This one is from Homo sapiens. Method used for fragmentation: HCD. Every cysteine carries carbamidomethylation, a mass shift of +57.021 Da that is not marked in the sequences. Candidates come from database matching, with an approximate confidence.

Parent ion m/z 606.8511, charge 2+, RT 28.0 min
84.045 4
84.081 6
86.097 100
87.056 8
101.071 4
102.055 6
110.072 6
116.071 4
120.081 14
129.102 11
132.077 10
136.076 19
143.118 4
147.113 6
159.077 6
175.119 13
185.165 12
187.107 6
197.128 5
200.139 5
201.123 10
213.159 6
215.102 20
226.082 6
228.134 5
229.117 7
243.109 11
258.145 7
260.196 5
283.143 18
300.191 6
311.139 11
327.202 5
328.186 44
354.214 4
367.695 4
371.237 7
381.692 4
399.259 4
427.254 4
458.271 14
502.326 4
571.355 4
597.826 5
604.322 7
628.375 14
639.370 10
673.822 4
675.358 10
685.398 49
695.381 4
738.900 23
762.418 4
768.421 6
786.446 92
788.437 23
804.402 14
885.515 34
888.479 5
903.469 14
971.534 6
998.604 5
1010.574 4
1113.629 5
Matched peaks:
ion	m/z
y1	175.12
y3	371.24
y4	458.27
y5	571.36
y6	628.38
y7	685.40
y8	786.45
y9	885.52
y10	998.60
y11	1113.63
b2	215.10
b3	328.19
b4	427.25
y3-NH3	354.21
a2	187.11
a3	300.19
a4	399.26
int(TG)	159.08
int(IV-CO)	185.17
int(PV)	197.13
int(VT)	201.12
int(IV)	213.16
int(GGI)	228.13
int(DI)	229.12
int(VTG)	258.15
Imm-L/I	86.10
Candidate peptides:
* VDIVTGGISPVR (99%)
Modifications: none; Formula: C53H93N15O17; Precursor error: +0.2 ppm; Share of listed intensity explained: 61%; Source protein: Lipopolysaccharide-responsive and beige-like anchor protein (LRBA, P50851); Neutral mass: 1211.688 Da; Order taken from the database: P10-V11